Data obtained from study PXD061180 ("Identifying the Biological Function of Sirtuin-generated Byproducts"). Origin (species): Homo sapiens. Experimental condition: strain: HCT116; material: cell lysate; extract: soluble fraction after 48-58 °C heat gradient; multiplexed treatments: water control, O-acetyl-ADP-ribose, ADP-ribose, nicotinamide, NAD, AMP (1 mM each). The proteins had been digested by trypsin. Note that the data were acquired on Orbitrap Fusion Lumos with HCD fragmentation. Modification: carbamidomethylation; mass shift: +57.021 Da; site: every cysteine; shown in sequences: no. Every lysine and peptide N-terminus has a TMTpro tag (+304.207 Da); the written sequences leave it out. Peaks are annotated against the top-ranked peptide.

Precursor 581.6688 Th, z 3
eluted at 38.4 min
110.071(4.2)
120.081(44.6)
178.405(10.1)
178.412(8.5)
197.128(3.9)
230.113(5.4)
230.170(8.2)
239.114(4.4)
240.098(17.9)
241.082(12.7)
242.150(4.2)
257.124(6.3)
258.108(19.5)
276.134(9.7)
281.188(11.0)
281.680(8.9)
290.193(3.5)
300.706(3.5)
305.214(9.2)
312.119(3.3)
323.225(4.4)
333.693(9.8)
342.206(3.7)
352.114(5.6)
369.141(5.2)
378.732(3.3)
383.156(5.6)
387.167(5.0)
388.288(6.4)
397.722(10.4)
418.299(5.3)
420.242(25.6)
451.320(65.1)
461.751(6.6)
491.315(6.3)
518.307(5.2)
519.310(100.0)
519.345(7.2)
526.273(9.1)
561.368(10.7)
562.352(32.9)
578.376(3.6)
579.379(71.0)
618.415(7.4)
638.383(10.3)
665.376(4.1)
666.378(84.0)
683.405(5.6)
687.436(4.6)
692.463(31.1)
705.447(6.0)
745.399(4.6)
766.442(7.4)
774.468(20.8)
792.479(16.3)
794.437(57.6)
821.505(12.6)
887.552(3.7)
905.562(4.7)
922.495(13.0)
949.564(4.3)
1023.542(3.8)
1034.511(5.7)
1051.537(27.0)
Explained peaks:
451.32,y1
579.38,y2
290.19,y2^2
692.46,y3
821.51,y4
949.56,y5
420.24,b1
519.31,b2
666.38,b3
794.44,b4
922.50,b5
1051.54,b6
561.37,y2-H2O
562.35,y2-NH3
281.68,y2-NH3^2
1034.51,b6-NH3
491.32,a2
638.38,a3
766.44,a4
1023.54,a6
230.11,int QE-CO
240.10,int QE-H2O
242.15,int IQ
257.12,int QQ
258.11,int QE
276.13,int FQ
120.08,Imm-F
305.21,cleaved tag
Plausible peptides:
  DVFQQEIQK: almost certain
Modified residues: only the fixed ones; Theoretical neutral mass: 1741.9860 Da; Bond coverage: 8 of 8; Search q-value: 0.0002; Organism: Homo sapiens